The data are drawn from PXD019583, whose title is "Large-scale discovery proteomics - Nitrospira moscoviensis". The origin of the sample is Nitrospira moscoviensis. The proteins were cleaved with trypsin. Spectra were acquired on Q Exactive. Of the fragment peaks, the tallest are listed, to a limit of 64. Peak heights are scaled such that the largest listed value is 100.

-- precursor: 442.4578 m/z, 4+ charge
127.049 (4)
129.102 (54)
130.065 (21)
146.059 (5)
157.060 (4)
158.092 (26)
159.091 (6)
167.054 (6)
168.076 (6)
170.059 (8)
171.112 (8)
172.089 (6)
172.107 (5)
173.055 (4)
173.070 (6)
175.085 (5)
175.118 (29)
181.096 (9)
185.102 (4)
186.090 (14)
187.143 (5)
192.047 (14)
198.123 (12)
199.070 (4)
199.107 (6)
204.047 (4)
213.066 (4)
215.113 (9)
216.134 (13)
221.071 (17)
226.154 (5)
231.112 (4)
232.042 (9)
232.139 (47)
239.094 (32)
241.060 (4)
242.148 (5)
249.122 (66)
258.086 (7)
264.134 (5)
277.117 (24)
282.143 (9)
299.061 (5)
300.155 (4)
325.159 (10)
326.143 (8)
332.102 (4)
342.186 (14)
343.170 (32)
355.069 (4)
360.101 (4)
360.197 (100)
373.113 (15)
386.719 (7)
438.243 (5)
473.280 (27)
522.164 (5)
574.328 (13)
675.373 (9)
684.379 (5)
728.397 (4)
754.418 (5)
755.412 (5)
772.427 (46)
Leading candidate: ADRELDAM(ox)KLSC(cam)EGR
Confidence: 0.90
Chemical formula: C69H119N23O27S2
Calculated monoisotopic mass: 1765.8087 Da
Error: -3.7 ppm
Share of listed intensity explained: 21%
Cleavages seen: 4 of 14
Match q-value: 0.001
Species: Nitrospira moscoviensis
Observed mass: 1765.802 Da
Residues whose order the peaks leave open: A1-R3, E4-C12
Assignments: 158.092 [y1-NH3], 172.089 [b3(2+)], 175.118 [y1], 181.096 [y3(2+)], 215.113 [y2-NH3], 232.139 [y2], 300.155 [internal-LDA], 325.159 [b3-H2O], 326.143 [b3-NH3], 343.170 [b3]